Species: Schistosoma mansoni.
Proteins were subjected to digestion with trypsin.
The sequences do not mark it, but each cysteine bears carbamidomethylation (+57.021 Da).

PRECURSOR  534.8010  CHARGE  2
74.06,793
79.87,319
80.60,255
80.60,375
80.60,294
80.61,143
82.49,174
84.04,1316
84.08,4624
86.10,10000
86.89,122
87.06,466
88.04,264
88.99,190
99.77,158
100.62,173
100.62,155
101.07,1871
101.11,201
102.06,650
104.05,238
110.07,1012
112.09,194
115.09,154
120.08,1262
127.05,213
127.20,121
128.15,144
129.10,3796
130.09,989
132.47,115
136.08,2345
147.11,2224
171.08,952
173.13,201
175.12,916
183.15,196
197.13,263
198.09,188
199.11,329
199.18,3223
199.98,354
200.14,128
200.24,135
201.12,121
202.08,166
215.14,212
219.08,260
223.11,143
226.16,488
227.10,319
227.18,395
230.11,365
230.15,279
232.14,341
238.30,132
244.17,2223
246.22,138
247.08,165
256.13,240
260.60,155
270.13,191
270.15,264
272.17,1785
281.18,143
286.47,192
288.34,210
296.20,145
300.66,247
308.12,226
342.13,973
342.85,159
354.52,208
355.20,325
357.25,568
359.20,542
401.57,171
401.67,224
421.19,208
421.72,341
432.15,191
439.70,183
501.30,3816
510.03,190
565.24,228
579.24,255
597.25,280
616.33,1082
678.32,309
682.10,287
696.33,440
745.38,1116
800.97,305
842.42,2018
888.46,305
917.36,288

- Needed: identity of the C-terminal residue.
  K, lysine.

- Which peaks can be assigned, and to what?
  147.11: y1; 501.30: y5; 616.33: y6; 745.38: y7; 842.42: y8; 421.72: y8^2; 227.18: b2; 129.10: y1-18; 130.09: y1-17; 199.18: a2; 256.13: internal PSA; 342.13: internal PED; 355.20: internal PSAV; 597.25: internal PEDPSA; 84.04: imm(E-18); 84.08: imm(K-17); 86.10: imm(L/I); 88.04: imm(D); 101.11: imm(K); 102.06: imm(E)

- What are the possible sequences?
  LIPEDPSAVK
Certainty: 98%

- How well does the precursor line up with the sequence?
  Referenced to the computed m/z of 534.8004, the error is +1.1 ppm.

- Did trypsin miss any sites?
  There are none.